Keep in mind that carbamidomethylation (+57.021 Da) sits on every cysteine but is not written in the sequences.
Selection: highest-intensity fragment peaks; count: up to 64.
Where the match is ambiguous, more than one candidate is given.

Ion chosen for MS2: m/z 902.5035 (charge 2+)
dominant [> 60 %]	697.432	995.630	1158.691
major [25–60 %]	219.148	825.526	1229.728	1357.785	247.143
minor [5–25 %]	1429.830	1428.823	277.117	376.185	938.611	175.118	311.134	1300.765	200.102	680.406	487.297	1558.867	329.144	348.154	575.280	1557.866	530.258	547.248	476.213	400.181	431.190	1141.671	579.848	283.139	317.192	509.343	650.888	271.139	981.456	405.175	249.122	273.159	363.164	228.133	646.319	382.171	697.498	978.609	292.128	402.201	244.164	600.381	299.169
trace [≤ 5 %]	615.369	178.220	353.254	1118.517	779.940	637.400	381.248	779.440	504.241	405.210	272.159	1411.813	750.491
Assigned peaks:
- 175.118: y1
- 200.102: AGA internal
- 219.148: a2
- 247.143: b2
- 249.122: FE-CO internal
- 271.139: AGAA internal
- 277.117: FE internal
- 292.128: AYG internal
- 317.192: y3
- 329.144: EAGA internal
- 348.154: FEA internal
- 363.164: GAAY internal
- 376.185: b3
- 381.248: PIGL internal
- 405.175: FEAG internal
- 405.210: AYGI internal
- 487.297: y5
- 504.241: b5
- 575.280: b6
- 579.848: y11^2+
- 600.381: y6
- 615.369: y12^2+
- 646.319: b7
- 650.888: y13^2+
- 680.406: y7-NH3
- 697.432: y7
- 779.440: y16^2+
- 779.940: y16^2+ isotope
- 825.526: y8
- 938.611: y9
- 978.609: y10-NH3
- 995.630: y10
- 1141.671: y11-NH3
- 1158.691: y11
- 1229.728: y12
- 1300.765: y13
- 1357.785: y14
- 1428.823: y15
- 1429.830: y15 isotope
- 1557.866: y16
- 1558.867: b16
Peptide matches:
1. VFEAGAAYGIKPIGLAAR	0.99
Elemental formula: C84H134N22O22 | Error: -6.6 ppm | Source protein: Aminomethyltransferase (gcvT, A5FGS9) | Measured neutral mass: 1802.992 Da

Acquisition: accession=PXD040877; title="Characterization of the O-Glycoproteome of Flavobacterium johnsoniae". Source species: Flavobacterium johnsoniae UW101. Sample details: strain: UW101; material: soluble fraction; extract: SDS-PAGE gel bands, trypsin digest. Digestion protease: trypsin. Acquisition instrument: Orbitrap Fusion Lumos.